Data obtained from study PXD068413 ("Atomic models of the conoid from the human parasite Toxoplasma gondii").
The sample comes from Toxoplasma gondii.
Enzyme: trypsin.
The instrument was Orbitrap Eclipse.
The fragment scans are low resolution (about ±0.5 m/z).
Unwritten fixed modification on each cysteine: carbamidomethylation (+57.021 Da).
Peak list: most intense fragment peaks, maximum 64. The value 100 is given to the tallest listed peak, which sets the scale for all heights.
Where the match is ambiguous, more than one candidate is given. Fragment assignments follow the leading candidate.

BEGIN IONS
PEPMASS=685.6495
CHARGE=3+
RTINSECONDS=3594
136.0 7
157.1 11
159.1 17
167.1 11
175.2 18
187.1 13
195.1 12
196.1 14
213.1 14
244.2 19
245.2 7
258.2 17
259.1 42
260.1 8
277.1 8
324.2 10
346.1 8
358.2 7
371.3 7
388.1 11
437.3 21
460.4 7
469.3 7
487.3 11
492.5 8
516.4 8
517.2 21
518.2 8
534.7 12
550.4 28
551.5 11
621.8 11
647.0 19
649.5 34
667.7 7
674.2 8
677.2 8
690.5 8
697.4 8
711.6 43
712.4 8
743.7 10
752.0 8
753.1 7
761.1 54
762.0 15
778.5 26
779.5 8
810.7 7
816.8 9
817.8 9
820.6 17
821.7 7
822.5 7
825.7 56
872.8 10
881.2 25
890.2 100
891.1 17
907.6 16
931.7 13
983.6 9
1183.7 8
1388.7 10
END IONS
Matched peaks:
y(1) +R	175.2
y(3) +FD	437.3
y(4) +I	550.4
y(5) +V	649.5
y(6) +E	778.5
y(7) +E	907.6
y(10)^2 +RQT	647.0
y(11)^2 +E	711.6
y(12)^2 +V	761.1
y(13)^2 +E	825.7
y(14)^2 +E	890.2
b(2) +EM(ox)	277.1
b(7)^2	460.4
y(1)-18	157.1
y(12)-18^2	752.0
b(2)-18	259.1
b(3)-18	388.1
b(4)-18	517.2
b(4)-18 iso1	518.2
y(4) iso1	551.5
y(6) iso1	779.5
Best candidate: EM(ox)EEVERQTEEVIFDR (high, 99%)
Modifications: oxidation on M2 | Chemical formula: C85H135N23O34S | Explained intensity: 55% | Bonds covered: 12 of 15 | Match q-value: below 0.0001 | Protein: Peptidase M16 family potein, putative (TGME49_236210, A0A125YS93) | Residues: 193-208 | Species: Toxoplasma gondii | Neutral mass: 2053.927 Da | Residues the ladder does not order: E1-M2, Q8-T9, F14-D15